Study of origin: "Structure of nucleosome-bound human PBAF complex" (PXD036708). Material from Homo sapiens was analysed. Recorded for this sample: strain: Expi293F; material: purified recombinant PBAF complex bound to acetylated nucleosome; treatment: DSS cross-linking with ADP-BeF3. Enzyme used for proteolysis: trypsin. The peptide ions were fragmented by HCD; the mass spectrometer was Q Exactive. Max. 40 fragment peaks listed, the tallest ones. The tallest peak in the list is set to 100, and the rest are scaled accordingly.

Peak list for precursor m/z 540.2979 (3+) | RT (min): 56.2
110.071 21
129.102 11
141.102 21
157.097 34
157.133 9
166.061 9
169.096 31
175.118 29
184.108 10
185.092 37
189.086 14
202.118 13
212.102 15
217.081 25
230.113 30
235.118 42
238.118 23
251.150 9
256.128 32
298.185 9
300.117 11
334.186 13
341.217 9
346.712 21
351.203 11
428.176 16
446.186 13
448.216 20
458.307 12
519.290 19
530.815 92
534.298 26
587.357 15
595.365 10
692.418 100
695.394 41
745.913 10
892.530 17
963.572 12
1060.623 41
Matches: {"(+57.02)-ATDTLPASIPHVIAR": 0.80, "none of these": 0.20}
Measured neutral mass: 1617.872 Da
Peak labels: {"y6+": 692.42, "y10++": 530.82, "int. PH": 235.12, "y10+": 1060.62, "y13++": 695.39, "int. PAS": 256.13, "int. PA": 169.10, "b2+": 230.11, "y1+": 175.12, "parent-H2O+++": 534.30, "int. TD": 217.08, "int. PAS-H2O": 238.12, "y6++": 346.71, "immonium H": 110.07, "int. PA-CO": 141.10, "y8+": 892.53, "b4-H2O+": 428.18, "b2-H2O+": 212.10, "y11++": 587.36, "int. TD-CO": 189.09, "a2+": 202.12, "b4+": 446.19, "int. PHV": 334.19, "y9+": 963.57, "y4+": 458.31, "y14++": 745.91, "y5+": 595.37, "y5++": 298.19}